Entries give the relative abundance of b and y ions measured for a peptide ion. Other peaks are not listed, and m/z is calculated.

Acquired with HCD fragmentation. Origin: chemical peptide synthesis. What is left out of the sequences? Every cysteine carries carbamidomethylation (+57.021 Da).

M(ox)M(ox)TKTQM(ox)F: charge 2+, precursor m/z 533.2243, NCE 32
1. 771.37 = 100% y6
2. 313.12 = 84% y2
3. 295.08 = 74% b2
4. 166.09 = 68% y1
5. 753.33 = 51% b6
6. 670.32 = 32% y5
7. 450.68 = 21% b7++
8. 918.41 = 21% y7
9. 377.17 = 14% b6++
10. 459.71 = 12% y7++
11. 396.13 = 10% b3
12. 625.27 = 8% b5
13. 441.18 = 8% y3
14. 386.19 = 5% y6++

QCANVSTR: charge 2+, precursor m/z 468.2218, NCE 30
1. 647.35 = 100% y6
2. 363.20 = 87% y3
3. 576.31 = 67% y5
4. 462.27 = 26% y4
5. 175.12 = 20% y1
6. 807.38 = 18% y7
7. 289.10 = 15% b2
8. 276.17 = 13% y2

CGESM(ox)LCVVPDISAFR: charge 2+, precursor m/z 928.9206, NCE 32
1. 805.42 = 100% y7
2. 1163.59 = 50% y10
3. 904.49 = 41% y8
4. 593.34 = 32% y5
5. 1276.67 = 28% y11
6. 1003.56 = 24% y9
7. 347.10 = 14% b3
8. 218.06 = 10% b2
9. 175.12 = 9% y1
10. 480.26 = 7% y4
11. 581.17 = 6% b5
12. 708.37 = 5% y6
13. 1052.42 = 5% b9
14. 434.13 = 5% b4
15. 694.25 = 4% b6

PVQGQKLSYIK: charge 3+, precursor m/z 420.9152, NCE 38
1. 147.11 = 100% y1
2. 510.29 = 56% y4
3. 260.20 = 39% y2
4. 197.13 = 37% b2
5. 623.38 = 27% y5
6. 325.19 = 23% b3
7. 936.55 = 18% y8
8. 751.47 = 10% y6
9. 423.26 = 9% y3
10. 382.21 = 9% b4
11. 638.36 = 7% b6
12. 376.24 = 6% y6++

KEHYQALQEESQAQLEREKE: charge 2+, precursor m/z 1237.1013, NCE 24
1. 1163.57 = 100% b19++
2. 1108.53 = 84% y18++
3. 1173.05 = 53% y19++
4. 1099.53 = 24% b18++
5. 757.36 = 21% b6
6. 561.30 = 20% y4
7. 870.45 = 20% b7
8. 686.33 = 16% b5
9. 395.20 = 14% b3
10. 1002.52 = 13% y8
11. 558.27 = 13% b4
12. 1035.01 = 12% b17++
13. 1127.55 = 12% b9
14. 1217.61 = 12% y10
15. 803.43 = 11% y6
16. 998.51 = 10% b8
17. 1256.59 = 9% b10
18. 1346.65 = 8% y11
19. 931.48 = 7% y7
20. 690.34 = 6% y5

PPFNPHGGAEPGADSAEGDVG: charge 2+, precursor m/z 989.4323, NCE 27
1. 902.38 = 100% b19++
2. 1004.46 = 76% b10
3. 816.36 = 35% b17++
4. 974.41 = 31% y11
5. 951.92 = 28% b20++
6. 672.80 = 21% b14++
7. 716.32 = 18% b15++
8. 751.84 = 14% b16++
9. 690.34 = 13% b6
10. 844.87 = 11% b18++
11. 1344.60 = 11% b14
12. 875.42 = 11% b9
13. 1229.57 = 10% b13
14. 456.22 = 9% b4
15. 615.29 = 8% b13++
16. 1502.67 = 5% b16
17. 579.77 = 5% b12++
18. 1431.63 = 4% b15
19. 747.36 = 4% b7
20. 1158.53 = 4% b12
21. 476.20 = 4% y5
22. 502.73 = 3% b10++
23. 634.27 = 2% y7
24. 175.11 = 2% y2
25. 804.38 = 2% b8
26. 551.26 = 2% b11++
27. 342.18 = 2% b3
28. 940.91 = 2% y20++
29. 1101.51 = 2% b11
30. 1288.53 = 2% y15
31. 547.24 = 2% y6
32. 1631.71 = 2% b17
33. 1522.64 = 2% y17
34. 1103.45 = 2% y12
35. 347.16 = 1% y4
36. 553.28 = 1% b5
37. 1425.59 = 1% y16
38. 1803.76 = 1% b19
39. 195.11 = 1% b2

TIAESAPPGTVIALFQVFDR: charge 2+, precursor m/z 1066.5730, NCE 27
1. 780.43 = 100% y14++
2. 1559.86 = 53% y14
3. 1462.81 = 10% y13
4. 995.53 = 8% y8
5. 215.14 = 5% b2
6. 811.41 = 5% y6
7. 175.12 = 5% y1
8. 924.49 = 5% y7
9. 1108.61 = 4% y9
10. 1717.93 = 4% y16
11. 1365.75 = 2% y12
12. 1630.90 = 2% y15
13. 286.18 = 2% b3
14. 1207.68 = 2% y10
15. 664.34 = 2% y5
16. 731.91 = 2% y13++
17. 536.28 = 2% y4
18. 573.29 = 1% b6
19. 1208.65 = 1% b13

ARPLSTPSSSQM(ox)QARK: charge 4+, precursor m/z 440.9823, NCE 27
1. 568.28 = 100% y10++
2. 379.19 = 64% y10+++
3. 519.75 = 48% y9++
4. 626.36 = 32% b6
5. 525.31 = 25% b5
6. 438.28 = 23% b4
7. 432.72 = 15% y7++
8. 476.24 = 11% y8++
9. 441.88 = 9% y12+++
10. 147.11 = 7% y1
11. 502.31 = 6% y4
12. 228.15 = 6% b2
13. 649.35 = 6% y5
14. 313.68 = 5% b6++
15. 618.80 = 5% y11++
16. 374.25 = 3% y3
17. 412.87 = 3% y11+++
18. 1038.50 = 3% y9
19. 951.47 = 2% y8
20. 263.16 = 2% b5++
21. 511.93 = 2% y14+++

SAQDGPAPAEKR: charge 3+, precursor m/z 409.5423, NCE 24
1. 600.35 = 100% y5
2. 470.75 = 99% y9++
3. 413.23 = 95% y8++
4. 534.78 = 83% y10++
5. 159.08 = 70% b2
6. 526.75 = 70% b11++
7. 300.68 = 60% y5++
8. 384.72 = 29% y7++
9. 303.21 = 20% y2
10. 570.29 = 13% y11++
11. 671.38 = 12% y6
12. 336.20 = 12% y6++
13. 825.46 = 11% y8
14. 175.12 = 10% y1
15. 503.29 = 9% y4
16. 459.18 = 8% b5
17. 287.14 = 8% b3
18. 768.44 = 7% y7
19. 940.48 = 3% y9
20. 556.24 = 3% b6
21. 432.26 = 3% y3
22. 402.16 = 3% b4

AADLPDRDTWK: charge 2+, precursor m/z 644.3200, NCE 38
1. 258.11 = 100% b3
2. 917.45 = 66% y7
3. 143.08 = 38% b2
4. 147.11 = 22% y1
5. 459.23 = 19% y7++
6. 705.37 = 11% y5
7. 515.77 = 10% y8++
8. 1030.53 = 9% y8
9. 854.40 = 9% b8
10. 333.19 = 8% y2
11. 1145.56 = 8% y9
12. 955.45 = 7% b9
13. 434.24 = 7% y3
14. 820.39 = 5% y6
15. 549.27 = 2% y4
16. 1141.53 = 2% b10
17. 608.80 = 2% y10++
18. 573.28 = 2% y9++
19. 371.19 = 2% b4
20. 353.19 = 1% y5++
21. 1216.60 = 1% y10
22. 739.37 = 1% b7
23. 410.70 = 1% y6++

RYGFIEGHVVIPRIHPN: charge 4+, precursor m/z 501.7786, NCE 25
1. 592.33 = 100% b15+++
2. 230.11 = 41% y2
3. 480.74 = 12% b8++
4. 133.06 = 10% y1
5. 524.26 = 10% b4
6. 413.58 = 10% y11+++
7. 530.27 = 7% b9++
8. 684.38 = 7% y12++
9. 637.35 = 6% b5
10. 522.82 = 6% y9++
11. 619.86 = 6% y11++
12. 766.39 = 4% b6
13. 394.57 = 4% y10+++
14. 579.81 = 4% b10++
15. 823.41 = 3% b7
16. 636.35 = 3% b11++
17. 636.36 = 3% y5
18. 684.87 = 3% b12++
19. 591.35 = 3% y10++
20. 456.59 = 2% y12+++
21. 819.47 = 2% b14++
22. 733.41 = 2% y6
23. 945.56 = 2% y8
24. 456.92 = 2% b12+++

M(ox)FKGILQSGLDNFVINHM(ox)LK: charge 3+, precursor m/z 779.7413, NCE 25
1. 771.42 = 100% y6
2. 734.37 = 50% b13++
3. 958.01 = 35% y17++
4. 658.33 = 31% y5
5. 870.49 = 30% y7
6. 872.96 = 28% y15++
7. 978.51 = 23% b9
8. 566.30 = 21% y9++
9. 147.11 = 16% y1
10. 593.31 = 16% b5
11. 660.83 = 16% b12++
12. 1017.55 = 15% y8
13. 706.40 = 13% b6
14. 544.29 = 13% y4
15. 435.75 = 12% y7++
16. 509.28 = 12% y8++
17. 386.21 = 10% y6++
18. 295.11 = 10% b2
19. 623.82 = 10% y10++

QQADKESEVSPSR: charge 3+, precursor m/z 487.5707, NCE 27
1. 446.24 = 100% y4
2. 359.20 = 58% y3
3. 545.30 = 47% y5
4. 602.79 = 43% y11++
5. 761.38 = 14% y7
6. 223.62 = 12% y4++
7. 180.11 = 12% y3++
8. 567.28 = 11% y10++
9. 674.35 = 10% y6
10. 509.76 = 7% y9++
11. 257.12 = 5% b2
12. 890.42 = 4% y8
13. 175.12 = 4% y1
14. 666.82 = 4% y12++
15. 262.15 = 3% y2
16. 273.16 = 3% y5++
17. 916.40 = 2% b8
18. 458.70 = 2% b8++
19. 443.19 = 2% b4
20. 328.16 = 1% b3
21. 381.19 = 1% y7++
22. 508.24 = 1% b9++
23. 394.18 = 1% b7++
24. 700.33 = 1% b6
25. 787.36 = 1% b7
26. 350.67 = 1% b6++